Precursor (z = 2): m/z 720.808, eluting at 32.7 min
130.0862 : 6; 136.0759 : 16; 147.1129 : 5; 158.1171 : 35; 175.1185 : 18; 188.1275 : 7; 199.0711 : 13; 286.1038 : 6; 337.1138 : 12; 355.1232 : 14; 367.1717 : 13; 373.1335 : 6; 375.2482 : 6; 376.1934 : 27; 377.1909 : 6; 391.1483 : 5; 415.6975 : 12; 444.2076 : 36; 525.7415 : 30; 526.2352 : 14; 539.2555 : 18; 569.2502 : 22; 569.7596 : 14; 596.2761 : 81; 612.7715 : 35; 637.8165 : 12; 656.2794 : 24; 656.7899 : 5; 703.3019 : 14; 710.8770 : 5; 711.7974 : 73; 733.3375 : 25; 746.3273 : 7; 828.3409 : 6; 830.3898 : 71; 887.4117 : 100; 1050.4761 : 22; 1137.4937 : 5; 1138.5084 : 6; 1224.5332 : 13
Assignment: Q[Deamidated]SSSYGPHGYGSGR - 0.99
Elemental formula: C60H85N19O23
From protein: Hornerin (HRNR, Q86YZ3)
Residues: 554-567
Species: Homo sapiens
Neutral mass: 1439.601 Da
Order not shown by the fragments: G11-G13
Explained peaks: 136.0759 is imm(Y), 175.1185 is y1, 199.0711 is b2-H2O, 286.1038 is b3-H2O, 367.1717 is y7^2, 373.1335 is b4-H2O, 376.1934 is y4, 391.1483 is b4, 415.6975 is y8^2, 444.2076 is y9^2, 525.7415 is y10^2, 539.2555 is y5, 569.2502 is y11^2, 596.2761 is y6, 612.7715 is y12^2, 656.2794 is y13^2, 711.7974 is prec-H2O^2, 733.3375 is y7, 830.3898 is y8, 887.4117 is y9, 1050.4761 is y10, 1137.4937 is y11, 1224.5332 is y12

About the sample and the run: The sample analysed here came from Homo sapiens. Sample details: run type: fraction series; strain: HEK293; material: cells; dose: 250 µg peptide; fraction: 06. Digestion of the proteins employed trypsin. Which fragmentation method? HCD.